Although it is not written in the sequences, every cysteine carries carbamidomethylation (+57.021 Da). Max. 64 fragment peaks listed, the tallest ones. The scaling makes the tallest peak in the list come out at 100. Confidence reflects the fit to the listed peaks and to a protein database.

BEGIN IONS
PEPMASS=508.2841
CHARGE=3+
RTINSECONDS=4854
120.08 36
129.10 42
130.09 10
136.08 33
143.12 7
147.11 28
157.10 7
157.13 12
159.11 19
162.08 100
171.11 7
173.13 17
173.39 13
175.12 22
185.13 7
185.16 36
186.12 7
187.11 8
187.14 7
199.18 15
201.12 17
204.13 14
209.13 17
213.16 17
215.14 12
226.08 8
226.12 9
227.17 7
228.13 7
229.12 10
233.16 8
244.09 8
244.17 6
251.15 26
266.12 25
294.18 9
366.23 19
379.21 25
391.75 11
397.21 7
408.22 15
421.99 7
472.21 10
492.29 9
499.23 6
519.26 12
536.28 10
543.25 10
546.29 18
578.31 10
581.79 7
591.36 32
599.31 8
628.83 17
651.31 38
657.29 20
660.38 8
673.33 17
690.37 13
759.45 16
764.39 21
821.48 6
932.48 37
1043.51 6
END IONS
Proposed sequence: VLIHQPAIDQGFGK
How sure: confident, 99%
Modified residues: none
Molecular formula: C70H111N19O19
Monoisotopic mass: 1521.8304 Da
Error: +0.1 ppm
Matched intensity: 42%
Bonds covered: 9 of 13
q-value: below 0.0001
Observed mass: 1521.830 Da
Residues the ladder does not order: V1-L2, H4-Q5, P6-A7, G11-F12
Peaks accounted for: 129.10: y1-H2O+, 651.31: y6+, 932.48: y9+, 185.16: a2+, 120.08: immonium F, 591.36: b5+, 147.11: y1+, 379.21: int IHQ, 764.39: y7+, 213.16: b2+, 759.45: b7+, 408.22: y4+, 204.13: y2+, 519.26: y5-NH3+, 536.28: y5+, 578.31: b11-NH3++, 130.09: y1-NH3+, 492.29: int LIHQ, 187.11: y2-NH3+, 599.31: y11++, 186.12: y2-H2O+, 397.21: int PAID, 1043.51: y10-NH3+

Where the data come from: Conditions of this sample: organism: human gut microbiota; material: fecal microbes (stool). Peptides were produced with trypsin as the protease. Fragmentation: HCD; instrument: Orbitrap Fusion.